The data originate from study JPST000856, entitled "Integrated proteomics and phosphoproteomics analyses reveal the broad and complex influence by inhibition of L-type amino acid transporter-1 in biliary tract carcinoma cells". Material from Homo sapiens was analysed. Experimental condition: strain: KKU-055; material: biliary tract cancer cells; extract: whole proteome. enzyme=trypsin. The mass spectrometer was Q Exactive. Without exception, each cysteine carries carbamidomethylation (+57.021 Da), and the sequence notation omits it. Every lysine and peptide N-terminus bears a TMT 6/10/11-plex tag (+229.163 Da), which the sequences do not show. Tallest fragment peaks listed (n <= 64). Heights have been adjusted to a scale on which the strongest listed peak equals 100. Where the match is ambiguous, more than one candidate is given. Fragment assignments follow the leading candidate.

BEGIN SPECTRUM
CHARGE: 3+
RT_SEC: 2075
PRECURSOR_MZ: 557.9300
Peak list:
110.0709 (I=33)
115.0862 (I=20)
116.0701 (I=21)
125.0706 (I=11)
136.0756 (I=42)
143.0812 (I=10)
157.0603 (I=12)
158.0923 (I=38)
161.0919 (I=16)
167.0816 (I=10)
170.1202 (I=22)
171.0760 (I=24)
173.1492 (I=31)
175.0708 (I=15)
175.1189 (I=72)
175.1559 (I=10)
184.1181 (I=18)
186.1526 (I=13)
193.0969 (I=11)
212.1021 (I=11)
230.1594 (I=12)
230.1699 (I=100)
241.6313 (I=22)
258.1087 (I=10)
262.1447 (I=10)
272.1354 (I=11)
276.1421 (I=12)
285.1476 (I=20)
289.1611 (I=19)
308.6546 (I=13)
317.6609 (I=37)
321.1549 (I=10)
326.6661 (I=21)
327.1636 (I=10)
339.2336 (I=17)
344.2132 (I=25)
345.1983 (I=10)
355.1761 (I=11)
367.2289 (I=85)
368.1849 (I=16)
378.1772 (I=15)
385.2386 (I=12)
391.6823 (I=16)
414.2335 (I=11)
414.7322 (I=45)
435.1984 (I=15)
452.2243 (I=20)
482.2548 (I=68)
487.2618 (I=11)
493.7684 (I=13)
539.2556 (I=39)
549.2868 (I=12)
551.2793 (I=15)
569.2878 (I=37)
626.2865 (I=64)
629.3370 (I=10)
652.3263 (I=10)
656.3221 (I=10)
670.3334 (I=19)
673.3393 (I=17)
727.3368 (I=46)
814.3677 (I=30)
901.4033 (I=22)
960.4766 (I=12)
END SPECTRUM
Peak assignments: 175.1189 [y1 +R], 452.2243 [y4 +GGY], 539.2556 [y5 +S], 626.2865 [y6 +S], 727.3368 [y7 +T], 814.3677 [y8 +S], 901.4033 [y9 +S], 367.2289 [b1 +H], 184.1181 [b1++], 482.2548 [b2 +N(+0.98)], 241.6313 [b2++], 569.2878 [b3 +S], 285.1476 [b3++], 670.3334 [b4 +T], 158.0923 [y1-NH3], 321.1549 [y2-NH3], 378.1772 [y3-NH3], 435.1984 [y4-NH3], 551.2793 [b3-H2O], 276.1421 [b3-H2O++], 652.3263 [b4-H2O], 326.6661 [b4-H2O++], 339.2336 [a1], 157.0603 [int. SS-H2O], 175.0708 [int. SS], 110.0709 [imm. H], 136.0756 [imm. Y], 230.1699 [tag ion]
Assignment: HN(+0.98)STTSSTSSGGYR (99%)
Modified residues: deamidation on N2
Chemical formula: C64[13C]4H107N20[15N]O28
Matched intensity: 62%
Protein match: Abl interactor 1 (ABI1, Q8IZP0)
Location: 321-334
Organism: Homo sapiens
Precursor neutral mass: 1670.768 Da
Residues whose order the peaks leave open: G11-Y13